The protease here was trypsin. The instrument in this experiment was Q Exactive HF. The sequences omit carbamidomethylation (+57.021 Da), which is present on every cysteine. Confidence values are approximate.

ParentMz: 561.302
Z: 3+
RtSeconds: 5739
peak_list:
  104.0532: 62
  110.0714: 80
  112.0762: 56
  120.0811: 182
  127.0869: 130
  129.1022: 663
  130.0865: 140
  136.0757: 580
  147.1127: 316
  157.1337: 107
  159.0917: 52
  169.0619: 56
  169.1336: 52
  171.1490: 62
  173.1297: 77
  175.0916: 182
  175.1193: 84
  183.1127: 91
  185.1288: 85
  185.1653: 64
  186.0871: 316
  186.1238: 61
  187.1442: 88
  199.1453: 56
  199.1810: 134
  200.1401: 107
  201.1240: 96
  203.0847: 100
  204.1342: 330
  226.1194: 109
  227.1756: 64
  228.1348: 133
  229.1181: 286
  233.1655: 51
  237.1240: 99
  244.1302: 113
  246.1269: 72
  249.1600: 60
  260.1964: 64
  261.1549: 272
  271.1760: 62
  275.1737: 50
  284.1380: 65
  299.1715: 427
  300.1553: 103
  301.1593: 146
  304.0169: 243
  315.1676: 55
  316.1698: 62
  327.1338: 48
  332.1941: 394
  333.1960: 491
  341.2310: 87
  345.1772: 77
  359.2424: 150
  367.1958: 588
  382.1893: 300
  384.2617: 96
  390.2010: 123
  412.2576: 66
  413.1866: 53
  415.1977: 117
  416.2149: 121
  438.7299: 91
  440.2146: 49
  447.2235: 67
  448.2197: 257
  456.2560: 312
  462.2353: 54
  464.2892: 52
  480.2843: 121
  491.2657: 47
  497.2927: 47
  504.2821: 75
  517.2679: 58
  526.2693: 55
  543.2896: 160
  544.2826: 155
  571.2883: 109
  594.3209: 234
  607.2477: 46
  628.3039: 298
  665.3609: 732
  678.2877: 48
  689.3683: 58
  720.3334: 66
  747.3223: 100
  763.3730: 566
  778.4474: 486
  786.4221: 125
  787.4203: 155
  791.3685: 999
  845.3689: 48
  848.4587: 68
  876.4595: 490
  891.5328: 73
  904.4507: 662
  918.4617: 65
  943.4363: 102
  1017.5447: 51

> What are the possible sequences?
ALRN[Deamidated]DGYLIANIYGK (confidence 99%)

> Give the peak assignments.
* 791.3685 = b7+
* 665.3609 = y6+
* 129.1022 = y1-H2O+
* 904.4507 = b8+
* 367.1958 = y3+
* 136.0757 = Y immonium
* 763.3730 = a7+
* 876.4595 = a8+
* 778.4474 = y7+
* 299.1715 = int(IAN)
* 204.1342 = y2+
* 147.1127 = y1+
* 456.2560 = b4+
* 628.3039 = b6+
* 448.2197 = int(NIYG)
* 594.3209 = y5+
* 543.2896 = a5+
* 130.0865 = y1-NH3+
* 480.2843 = y4+
* 571.2883 = b5+
* 157.1337 = a2+
* 341.2310 = b3+
* 185.1288 = b2+
* 891.5328 = y8+
* 412.2576 = int(LIAN)
* 186.1238 = y2-H2O+
* 462.2353 = int(ANIY)
* 1017.5447 = b9+

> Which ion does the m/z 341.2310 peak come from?
The signal at m/z 341.2310 corresponds to b3+, namely the first 3 residues (ALR), charge 1+.